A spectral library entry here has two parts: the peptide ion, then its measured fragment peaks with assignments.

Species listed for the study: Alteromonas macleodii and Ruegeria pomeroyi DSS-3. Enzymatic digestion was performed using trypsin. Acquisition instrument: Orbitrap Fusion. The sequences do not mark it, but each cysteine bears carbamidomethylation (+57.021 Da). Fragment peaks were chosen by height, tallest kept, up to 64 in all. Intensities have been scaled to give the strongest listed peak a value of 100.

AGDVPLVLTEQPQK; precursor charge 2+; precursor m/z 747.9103
169.0964[2]
172.1079[7]
183.1489[24] (internal-PL-CO)
185.1647[2] (internal-LV-CO)
187.1075[13]
197.1285[2] (internal-VP)
211.1437[36] (internal-PL)
213.1599[2] (internal-LV)
226.1180[14] (internal-QP)
244.0924[100] (b3)
244.1272[4]
258.1076[2] (internal-EQ)
258.1428[2] (y2-NH3)
272.1234[2] (internal-GDV)
275.1715[2] (y2)
297.1551[4]
298.1365[3]
310.2119[25] (internal-VPL)
312.1556[2] (internal-DVP)
315.1656[38] (a4)
337.1861[2]
341.1447[6] (internal-TEQ-H2O)
343.1602[8] (b4)
354.2130[3] (y3-H2O)
359.1540[3] (internal-TEQ)
372.2233[41] (y3)
395.3014[3]
408.2218[2]
411.2186[2]
412.2201[2] (a5)
423.2960[7] (internal-PLVL)
440.2130[3] (b5)
454.2281[3]
472.2396[3] (internal-LTEQ)
482.2700[6] (y4-H2O)
483.2570[11] (y4-NH3)
500.2828[7] (y4)
506.3318[2]
507.2879[2]
524.3444[3] (internal-PLVLT)
535.2861[2] (b6-H2O)
553.2974[7] (b6)
571.3077[2]
576.8336[11] (y10^2)
611.3180[2] (y5-H2O)
624.3718[2] (a7)
629.3237[7] (y5)
635.3730[3]
652.3669[2] (b7)
653.3858[4] (internal-PLVLTE)
666.3806[2]
670.4138[5]
730.3710[22] (y6)
763.4313[3]
781.4433[12]
825.4406[2] (y7-H2O)
826.4345[2] (y7-NH3)
843.4556[34] (y7)
942.5236[27] (y8)
966.4413[2]
1055.6063[11] (y9)
1134.6477[2] (y10-H2O)
1135.6425[3] (y10-NH3)
1152.6600[62] (y10)
How sure: 99%